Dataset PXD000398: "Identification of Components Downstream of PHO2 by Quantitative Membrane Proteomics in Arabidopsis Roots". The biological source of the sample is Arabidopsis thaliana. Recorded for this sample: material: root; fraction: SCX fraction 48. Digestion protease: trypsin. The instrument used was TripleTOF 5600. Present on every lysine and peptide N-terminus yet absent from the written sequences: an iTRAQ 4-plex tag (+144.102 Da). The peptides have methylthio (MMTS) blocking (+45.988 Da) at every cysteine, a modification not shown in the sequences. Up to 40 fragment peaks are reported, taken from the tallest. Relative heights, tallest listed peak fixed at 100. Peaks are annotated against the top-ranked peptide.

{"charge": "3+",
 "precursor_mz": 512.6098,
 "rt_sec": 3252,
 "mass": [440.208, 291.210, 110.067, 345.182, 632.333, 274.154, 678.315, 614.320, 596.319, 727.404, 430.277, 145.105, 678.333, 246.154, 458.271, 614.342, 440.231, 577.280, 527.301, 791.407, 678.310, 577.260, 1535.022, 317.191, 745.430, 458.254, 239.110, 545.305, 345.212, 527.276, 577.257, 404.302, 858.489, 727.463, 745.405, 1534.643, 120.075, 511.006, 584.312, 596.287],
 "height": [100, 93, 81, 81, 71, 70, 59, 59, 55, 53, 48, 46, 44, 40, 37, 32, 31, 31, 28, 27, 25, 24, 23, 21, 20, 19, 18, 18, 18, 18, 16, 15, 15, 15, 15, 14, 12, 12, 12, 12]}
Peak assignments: y1 +K (291.210) | y2 +C (440.208) | y3 +H (577.280) | y4 +T (678.315) | y5 +I (791.407) | y9(2+) (596.319) | b1 +E (274.154) | b2 +A (345.182) | b3 +I (458.271) | b4 +S (545.305) | b5 +S (632.333) | b6 +I (745.430) | b7 +I (858.489) | b4-H2O (527.301) | b5-H2O (614.320) | b6-H2O (727.404) | a1 (246.154) | a2 (317.191) | a3 (430.277)
Interpretation: EAISSIITHCK [high]
Elemental formula: C60[13C]6H114N16[15N]2O19S2 | Theoretical neutral mass: 1534.8091 Da | Matched intensity: 65% | Source protein: Large ribosomal subunit protein uL1x (RPL10AC, P59231) | Protein positions: 11-21 | Observed mass: 1534.808 Da | Order not shown by the fragments: none